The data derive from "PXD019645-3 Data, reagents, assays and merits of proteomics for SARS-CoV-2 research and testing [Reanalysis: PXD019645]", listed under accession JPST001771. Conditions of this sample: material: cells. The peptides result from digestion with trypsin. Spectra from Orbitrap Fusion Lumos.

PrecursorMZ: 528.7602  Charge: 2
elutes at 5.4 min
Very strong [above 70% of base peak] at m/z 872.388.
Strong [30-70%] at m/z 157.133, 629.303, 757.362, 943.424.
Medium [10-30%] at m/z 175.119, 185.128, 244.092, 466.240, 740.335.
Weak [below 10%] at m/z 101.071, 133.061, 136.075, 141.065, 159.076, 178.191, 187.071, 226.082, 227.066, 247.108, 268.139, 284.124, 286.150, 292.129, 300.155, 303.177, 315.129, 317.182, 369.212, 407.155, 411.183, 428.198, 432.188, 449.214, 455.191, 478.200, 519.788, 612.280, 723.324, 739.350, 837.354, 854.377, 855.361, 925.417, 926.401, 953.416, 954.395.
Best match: LADQYYQR - 0.99
Chemical formula: C47H69N13O15; Share of listed intensity explained: 92%; Bond coverage: 7 of 7; Precursor neutral mass: 1055.506 Da
Interpreted peaks:
mz,ion
101.071,immonium Q
136.075,immonium Y
157.133,a2
159.076,int. AD-CO
175.119,y1
185.128,b2
187.071,int. AD
244.092,int. DQ
286.150,y2-NH3
292.129,int. QY
300.155,b3
303.177,y2
315.129,int. ADQ
407.155,int. DQY
411.183,b4-NH3
449.214,y3-NH3
455.191,int. QYY
466.240,y3
612.280,y4-NH3
629.303,y4
740.335,y5-NH3
757.362,y5
854.377,y6-H2O
855.361,y6-NH3
872.388,y6
925.417,y7-H2O
926.401,y7-NH3
943.424,y7